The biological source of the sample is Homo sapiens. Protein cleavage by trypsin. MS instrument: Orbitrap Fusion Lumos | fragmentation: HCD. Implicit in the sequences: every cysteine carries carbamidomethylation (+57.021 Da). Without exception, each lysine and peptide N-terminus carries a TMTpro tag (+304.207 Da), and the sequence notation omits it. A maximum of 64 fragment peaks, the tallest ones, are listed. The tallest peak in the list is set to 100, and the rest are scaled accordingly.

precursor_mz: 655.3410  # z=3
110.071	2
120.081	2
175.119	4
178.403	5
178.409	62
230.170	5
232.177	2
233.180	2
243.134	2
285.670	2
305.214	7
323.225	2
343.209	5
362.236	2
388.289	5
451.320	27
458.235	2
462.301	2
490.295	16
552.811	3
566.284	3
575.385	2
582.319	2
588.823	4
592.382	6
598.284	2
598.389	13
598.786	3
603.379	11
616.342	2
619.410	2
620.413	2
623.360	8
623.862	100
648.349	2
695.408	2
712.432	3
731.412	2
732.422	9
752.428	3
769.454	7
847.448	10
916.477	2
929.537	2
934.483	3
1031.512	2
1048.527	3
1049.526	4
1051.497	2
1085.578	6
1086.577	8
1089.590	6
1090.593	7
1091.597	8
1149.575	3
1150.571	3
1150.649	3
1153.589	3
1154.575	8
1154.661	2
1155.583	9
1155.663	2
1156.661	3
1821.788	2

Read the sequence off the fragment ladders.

Precursor at m/z 655.3410 and 3+, hence neutral mass 1963.001 Da.

y ions in order from the C-terminus, measured from water plus a proton (19.018):
y1 451.320: +432.302 = K(+304.21)
y2 598.389: +147.069 = F
y3 712.432: +114.043 = N
y4 769.454: +57.022 = G
Interval from the last y ion to the full peptide (MH+): 1194.55 = a gap, not read here

Here is the b series, read from the N-terminus and starting from a proton (1.007):
b1 362.236: +361.229 = G with the terminal +304.21
b2 490.295: +128.059 = Q
b3 603.379: +113.084 = L/I
b4 732.422: +129.043 = E
b5 847.448: +115.026 = D
b6 934.483: +87.035 = S
b7 1048.527: +114.044 = N

Given the precursor mass, the b ion at 1048.527 and the y ion at 769.454 break bonds that are 147.03 apart: M(+15.99)

The matched peptide is GQLEDSNM[Oxidation]GNFK, calculated mass 1962.997 Da. The masses do not tell L from I, so that choice is not read from the ladders.

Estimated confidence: 0.99
Ions assigned:
mz,ion
451.320,y1 +K
598.389,y2 +F
712.432,y3 +N
769.454,y4 +G
362.236,b1 +G
490.295,b2 +Q
603.379,b3 +L
732.422,b4 +E
847.448,b5 +D
934.483,b6 +S
1048.527,b7 +N
695.408,y3-NH3
752.428,y4-NH3
462.301,a2
575.385,a3
120.081,Imm-F
305.214,tag ion